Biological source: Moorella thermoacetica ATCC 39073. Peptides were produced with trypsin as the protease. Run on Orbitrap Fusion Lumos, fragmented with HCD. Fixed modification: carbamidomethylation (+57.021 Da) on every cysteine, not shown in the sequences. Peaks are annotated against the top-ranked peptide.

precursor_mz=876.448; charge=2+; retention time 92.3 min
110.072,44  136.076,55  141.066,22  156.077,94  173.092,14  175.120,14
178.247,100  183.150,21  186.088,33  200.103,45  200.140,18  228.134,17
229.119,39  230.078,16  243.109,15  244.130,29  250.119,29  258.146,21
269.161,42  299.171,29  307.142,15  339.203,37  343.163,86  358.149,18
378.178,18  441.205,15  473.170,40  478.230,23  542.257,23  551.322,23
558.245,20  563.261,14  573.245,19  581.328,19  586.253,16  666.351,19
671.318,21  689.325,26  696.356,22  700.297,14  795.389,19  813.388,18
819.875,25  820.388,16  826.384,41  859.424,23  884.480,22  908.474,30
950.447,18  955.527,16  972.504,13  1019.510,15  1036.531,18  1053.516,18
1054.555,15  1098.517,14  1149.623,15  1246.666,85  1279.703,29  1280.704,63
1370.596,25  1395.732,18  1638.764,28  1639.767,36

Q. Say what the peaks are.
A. 343.163 b3, 1246.666 y10, 136.076 imm Y, 229.119 b2, 339.203 internal PLQ, 908.474 y7, 551.322 y4, 696.356 y11-H2O^2+, 258.146 y2-NH3, 795.389 y6, 666.351 y5, 581.328 internal PLQLE, 1036.531 y8, 586.253 b5-NH3, 1149.623 y9, 1019.510 y8-NH3

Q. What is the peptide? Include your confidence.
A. IDNYPLQLEDYIQK (confidence 99%)

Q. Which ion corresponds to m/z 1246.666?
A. The ion y10 gives the peak at m/z 1246.666; it corresponds to the last 10 residues (PLQLEDYIQK), charge 1+.